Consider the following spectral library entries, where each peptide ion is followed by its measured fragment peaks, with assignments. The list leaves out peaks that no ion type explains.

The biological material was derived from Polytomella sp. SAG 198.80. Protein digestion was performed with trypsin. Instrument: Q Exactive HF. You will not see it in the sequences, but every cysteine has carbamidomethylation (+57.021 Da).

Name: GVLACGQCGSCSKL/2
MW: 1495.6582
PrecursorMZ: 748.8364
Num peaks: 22
129.102 8 a2
157.097 4 b2
216.134 3 SK internal
260.197 4 y2
270.181 18 b3
341.218 5 b4
346.117 5 CGQ internal
347.228 3 y3
376.164 3 CSK internal
507.261 10 y4
570.216 2 y10-NH3^2
594.291 9 y5
651.312 23 y6
811.342 54 y7
922.382 9 y8-NH3
939.398 8 y8
996.422 96 y9
1138.435 18 y10-H2O
1156.453 100 y10
1209.470 11 y11-H2O
1227.490 99 y11
1340.570 20 y12
Conf.: near certain, 99%

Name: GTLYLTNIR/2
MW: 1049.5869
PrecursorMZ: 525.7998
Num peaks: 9
136.075 8 imm. Y
175.118 7 y1
244.164 4 a3
254.148 10 b3-H2O
503.291 31 y4
598.364 6 y5-H2O
761.423 6 y6-H2O
779.436 100 y6
892.513 23 y7
Conf.: near certain, 99%